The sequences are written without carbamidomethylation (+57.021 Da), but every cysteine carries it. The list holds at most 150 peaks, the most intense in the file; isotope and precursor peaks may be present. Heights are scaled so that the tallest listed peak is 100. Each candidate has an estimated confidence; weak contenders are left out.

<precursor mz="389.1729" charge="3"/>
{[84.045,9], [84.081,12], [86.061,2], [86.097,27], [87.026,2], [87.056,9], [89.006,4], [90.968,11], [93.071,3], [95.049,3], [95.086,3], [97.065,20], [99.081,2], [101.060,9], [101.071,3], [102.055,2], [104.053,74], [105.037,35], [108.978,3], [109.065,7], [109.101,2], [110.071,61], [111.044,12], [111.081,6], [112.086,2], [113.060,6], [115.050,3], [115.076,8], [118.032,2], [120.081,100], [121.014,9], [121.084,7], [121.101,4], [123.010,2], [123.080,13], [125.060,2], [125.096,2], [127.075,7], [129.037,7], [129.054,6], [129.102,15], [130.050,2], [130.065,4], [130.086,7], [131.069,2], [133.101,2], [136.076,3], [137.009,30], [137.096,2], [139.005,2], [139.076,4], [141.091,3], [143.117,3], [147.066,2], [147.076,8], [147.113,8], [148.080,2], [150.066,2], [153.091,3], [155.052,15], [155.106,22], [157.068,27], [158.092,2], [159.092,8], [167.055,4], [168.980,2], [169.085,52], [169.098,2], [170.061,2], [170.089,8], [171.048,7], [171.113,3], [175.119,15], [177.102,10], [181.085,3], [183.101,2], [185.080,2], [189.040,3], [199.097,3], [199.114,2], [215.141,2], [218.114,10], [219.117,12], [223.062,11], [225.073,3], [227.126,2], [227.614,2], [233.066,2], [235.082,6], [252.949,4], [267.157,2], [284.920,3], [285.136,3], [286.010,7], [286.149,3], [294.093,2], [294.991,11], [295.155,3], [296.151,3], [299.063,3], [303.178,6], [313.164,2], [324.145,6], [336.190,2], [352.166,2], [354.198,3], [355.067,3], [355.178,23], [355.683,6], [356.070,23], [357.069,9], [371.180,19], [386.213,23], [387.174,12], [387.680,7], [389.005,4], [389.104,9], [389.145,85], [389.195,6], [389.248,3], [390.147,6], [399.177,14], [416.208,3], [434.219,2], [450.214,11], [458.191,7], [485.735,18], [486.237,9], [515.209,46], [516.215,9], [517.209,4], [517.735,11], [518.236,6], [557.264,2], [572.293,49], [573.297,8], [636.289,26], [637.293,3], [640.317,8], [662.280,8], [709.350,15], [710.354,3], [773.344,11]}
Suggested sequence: MGGFHWM(ox)QR
Reliability: firm
PTMs: oxidation on M7
Theoretical neutral mass: 1164.4957 Da
Matched intensity: 38%
Bond coverage: 6 of 8
Neutral mass: 1164.497 Da
Fragment annotation: 84.05 is immonium Q-NH3, 101.07 is immonium Q, 104.05 is immonium M, 110.07 is immonium H, 112.09 is immonium R-NH3, 120.08 is immonium F, 121.08 is immonium F isotope, 158.09 is y(1)-NH3, 159.09 is immonium W, 175.12 is y(1), 286.15 is y(2)-NH3, 303.18 is y(2), 355.18 is y(5)-CH4SO²⁺, 355.68 is y(5)-CH4SO²⁺ isotope, 386.21 is y(3)-CH4SO, 387.17 is y(5)²⁺, 387.68 is y(5)²⁺ isotope, 399.18 is internal-GGFH, 450.21 is y(3), 485.74 is y(8)-CH4SO²⁺, 486.24 is y(8)-CH4SO²⁺ isotope, 517.74 is y(8)²⁺, 518.24 is y(8)²⁺ isotope, 572.29 is y(4)-CH4SO, 573.30 is y(4)-CH4SO isotope, 636.29 is y(4), 637.29 is y(4) isotope, 709.35 is y(5)-CH4SO, 710.35 is y(5)-CH4SO isotope, 773.34 is y(5)

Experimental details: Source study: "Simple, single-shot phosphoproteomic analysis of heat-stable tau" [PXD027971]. Species listed for the study: Macaca mulatta and Rattus norvegicus. Conditions of this sample: material: dorsolateral prefrontal cortex; time: 25.3 years of age; age group: aged; extract: heat-stable fraction, total lysate (unenriched). Proteins were digested with trypsin. For these measurements the instrument was Q Exactive.